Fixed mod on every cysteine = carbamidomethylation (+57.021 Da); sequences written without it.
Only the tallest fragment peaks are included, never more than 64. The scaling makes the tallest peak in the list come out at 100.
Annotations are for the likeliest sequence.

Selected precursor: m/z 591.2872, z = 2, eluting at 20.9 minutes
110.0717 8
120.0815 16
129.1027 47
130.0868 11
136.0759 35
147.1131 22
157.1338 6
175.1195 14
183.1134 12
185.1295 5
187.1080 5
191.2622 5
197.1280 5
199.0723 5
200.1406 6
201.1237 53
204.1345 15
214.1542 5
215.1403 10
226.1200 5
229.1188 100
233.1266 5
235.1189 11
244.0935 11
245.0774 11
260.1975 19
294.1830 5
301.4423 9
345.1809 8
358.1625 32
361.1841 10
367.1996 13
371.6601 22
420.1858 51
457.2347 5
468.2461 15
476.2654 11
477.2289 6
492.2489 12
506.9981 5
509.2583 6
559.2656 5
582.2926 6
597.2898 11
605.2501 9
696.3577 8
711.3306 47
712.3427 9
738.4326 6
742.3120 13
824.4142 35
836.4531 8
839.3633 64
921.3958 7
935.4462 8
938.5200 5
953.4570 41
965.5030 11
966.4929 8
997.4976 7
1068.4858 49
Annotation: 147.1131 = y1 | 204.1345 = y2 | 367.1996 = y3 | 468.2461 = y4 | 597.2898 = y5 | 711.3306 = y6 | 824.4142 = y7 | 953.4570 = y8 | 477.2289 = y8++ | 1068.4858 = y9 | 229.1188 = b2 | 358.1625 = b3 | 129.1027 = y1-H2O | 130.0868 = y1-NH3 | 187.1080 = y2-NH3 | 935.4462 = y8-H2O | 201.1237 = a2 | 244.0935 = int. NE | 245.0774 = int. DE | 136.0759 = Imm-Y
Interpretation: IDEINETYGK
Conf.: 99%
Competing matches: none found
Mods: none
Precursor mass error: -1.1 ppm
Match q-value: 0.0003
Organism: Danio rerio
Residues whose order the peaks leave open: none

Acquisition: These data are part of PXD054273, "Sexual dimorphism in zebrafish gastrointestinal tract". The sample under study is from Danio rerio. Sample details: material: gastrointestinal tract. Peptides were generated by digestion with trypsin. MS/MS on Q Exactive HF, fragmentation by HCD.